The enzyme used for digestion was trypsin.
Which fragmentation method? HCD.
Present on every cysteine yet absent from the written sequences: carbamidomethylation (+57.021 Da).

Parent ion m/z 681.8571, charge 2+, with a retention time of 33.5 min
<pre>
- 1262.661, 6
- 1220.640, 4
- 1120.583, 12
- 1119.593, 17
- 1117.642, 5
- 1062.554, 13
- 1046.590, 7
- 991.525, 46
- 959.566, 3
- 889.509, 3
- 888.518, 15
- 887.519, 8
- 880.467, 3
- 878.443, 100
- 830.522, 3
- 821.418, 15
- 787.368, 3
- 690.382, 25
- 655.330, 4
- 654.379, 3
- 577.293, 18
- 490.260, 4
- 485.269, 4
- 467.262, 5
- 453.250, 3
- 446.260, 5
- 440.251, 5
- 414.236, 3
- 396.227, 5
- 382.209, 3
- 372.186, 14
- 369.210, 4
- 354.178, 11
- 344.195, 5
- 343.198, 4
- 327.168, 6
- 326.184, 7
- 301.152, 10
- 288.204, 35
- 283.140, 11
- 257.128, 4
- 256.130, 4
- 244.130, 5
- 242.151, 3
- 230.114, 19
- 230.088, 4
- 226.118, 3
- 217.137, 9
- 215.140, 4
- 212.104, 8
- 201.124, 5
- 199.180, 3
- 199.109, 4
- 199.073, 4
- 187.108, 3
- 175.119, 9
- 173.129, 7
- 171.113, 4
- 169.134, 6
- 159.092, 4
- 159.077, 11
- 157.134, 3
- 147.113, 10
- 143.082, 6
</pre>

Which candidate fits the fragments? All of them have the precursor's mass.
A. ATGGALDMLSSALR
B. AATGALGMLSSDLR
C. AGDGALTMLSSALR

B, i.e. AATGALGMLSSDLR.

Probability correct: 99%
Matched peaks:
b2 143.08
int. TG 159.08
int. LG 171.11
int. LS-CO 173.13
y1 175.12
int. LS 201.12
int. ATG-H2O 212.10
b3-H2O 226.12
int. ATG 230.11
int. GAL 242.15
b3 244.13
b4-H2O 283.14
y2 288.20
b4 301.15
int. TGAL 343.20
a5 344.20
b5-H2O 354.18
b5 372.19
b6-H2O 467.26
b6 485.27
y4 490.26
y5 577.29
b8-H2O 655.33
y6 690.38
y7 821.42
y8 878.44
y9 991.53
y10 1062.55
y11 1119.59
y12 1220.64